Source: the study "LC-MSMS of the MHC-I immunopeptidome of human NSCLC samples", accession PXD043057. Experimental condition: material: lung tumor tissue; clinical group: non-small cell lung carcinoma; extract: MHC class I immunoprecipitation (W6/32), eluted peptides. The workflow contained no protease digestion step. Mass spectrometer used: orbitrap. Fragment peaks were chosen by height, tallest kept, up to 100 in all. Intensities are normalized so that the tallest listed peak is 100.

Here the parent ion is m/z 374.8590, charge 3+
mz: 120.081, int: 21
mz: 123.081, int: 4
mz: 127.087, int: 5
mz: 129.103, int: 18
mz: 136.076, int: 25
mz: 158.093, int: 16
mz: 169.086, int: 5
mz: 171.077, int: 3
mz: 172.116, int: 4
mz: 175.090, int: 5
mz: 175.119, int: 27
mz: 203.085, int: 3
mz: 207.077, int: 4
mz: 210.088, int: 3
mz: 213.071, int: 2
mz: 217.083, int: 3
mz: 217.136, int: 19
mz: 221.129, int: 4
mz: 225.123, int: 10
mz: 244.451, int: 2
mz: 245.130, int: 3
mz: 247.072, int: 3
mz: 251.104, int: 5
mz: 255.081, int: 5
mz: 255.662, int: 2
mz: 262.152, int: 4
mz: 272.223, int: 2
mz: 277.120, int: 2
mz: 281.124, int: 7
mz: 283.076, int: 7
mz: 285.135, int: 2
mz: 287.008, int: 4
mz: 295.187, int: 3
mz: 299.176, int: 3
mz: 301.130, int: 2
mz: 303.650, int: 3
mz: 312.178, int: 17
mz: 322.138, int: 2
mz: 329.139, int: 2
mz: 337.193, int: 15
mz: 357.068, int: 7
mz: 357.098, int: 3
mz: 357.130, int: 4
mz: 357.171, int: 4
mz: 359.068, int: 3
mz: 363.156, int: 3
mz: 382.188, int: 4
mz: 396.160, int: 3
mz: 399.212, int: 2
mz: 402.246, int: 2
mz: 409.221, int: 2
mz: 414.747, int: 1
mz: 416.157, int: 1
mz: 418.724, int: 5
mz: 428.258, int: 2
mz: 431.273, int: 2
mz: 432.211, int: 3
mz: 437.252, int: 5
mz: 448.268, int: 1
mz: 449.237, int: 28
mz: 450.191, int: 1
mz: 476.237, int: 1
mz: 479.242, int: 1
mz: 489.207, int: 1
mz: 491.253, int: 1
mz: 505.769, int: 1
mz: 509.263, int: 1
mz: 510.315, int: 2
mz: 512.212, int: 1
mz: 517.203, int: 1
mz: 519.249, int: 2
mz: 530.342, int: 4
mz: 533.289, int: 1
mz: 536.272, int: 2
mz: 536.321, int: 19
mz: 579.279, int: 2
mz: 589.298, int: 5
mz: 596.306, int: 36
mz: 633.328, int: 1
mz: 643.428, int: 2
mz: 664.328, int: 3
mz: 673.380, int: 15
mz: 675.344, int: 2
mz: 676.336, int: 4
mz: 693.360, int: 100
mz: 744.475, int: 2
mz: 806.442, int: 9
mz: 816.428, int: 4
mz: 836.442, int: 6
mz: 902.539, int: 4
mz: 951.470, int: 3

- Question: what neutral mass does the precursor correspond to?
  Neutral mass: 1121.555 Da; formula: (m/z − 1.00728) × 3.

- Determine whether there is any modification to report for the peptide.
  The answer is no.

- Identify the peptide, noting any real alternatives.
  - NAMLPFHHR (99%)

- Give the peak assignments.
  120.081 imm. F, 158.093 a2, 175.090 internal-AM-CO, 175.119 y1, 203.085 internal-AM, 217.136 internal-PF-CO, 225.123 y3 2+, 245.130 internal-PF, 285.135 internal-FH, 312.178 y2, 382.188 internal-PFH, 432.211 y3-NH3, 449.237 y3, 519.249 internal-PFHH, 579.279 y4-NH3, 596.306 y4, 676.336 y5-NH3, 693.360 y5, 806.442 y6

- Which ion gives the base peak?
  The m/z 693.360 peak is y5, meaning the last 5 residues (PFHHR), charge 1+.

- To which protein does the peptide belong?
  N-acetylglucosamine-6-phosphate deacetylase (AMDHD2, Q9Y303), residues 235 to 243.

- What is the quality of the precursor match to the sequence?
  The expected m/z is 374.8590, making the error -0.1 ppm.